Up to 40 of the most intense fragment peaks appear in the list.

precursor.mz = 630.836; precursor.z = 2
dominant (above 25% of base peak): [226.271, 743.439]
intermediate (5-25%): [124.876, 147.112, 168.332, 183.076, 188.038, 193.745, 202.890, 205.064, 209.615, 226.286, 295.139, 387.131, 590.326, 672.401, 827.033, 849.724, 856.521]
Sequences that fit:
- EAGM[Oxidation]IAGANVLAK	0.90
Modified residues: oxidation on M4; Calculated monoisotopic mass: 1259.6544 Da; Share of listed intensity explained: 37%; Neutral mass: 1259.657 Da; Residues the ladder does not order: E1-M4, G7-A12
Ions assigned: 147.112 y1, 672.401 y7, 743.439 y8, 856.521 y9, 183.076 b2-H2O, 387.131 b4-H2O

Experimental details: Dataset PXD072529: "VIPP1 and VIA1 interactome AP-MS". The study covers Synechocystis sp. PCC 6803 and Chlamydomonas reinhardtii. Recorded for this sample: extract: co-immunoprecipitation eluate, in-gel trypsin digest. enzyme=trypsin. Note that fragmentation was by HCD.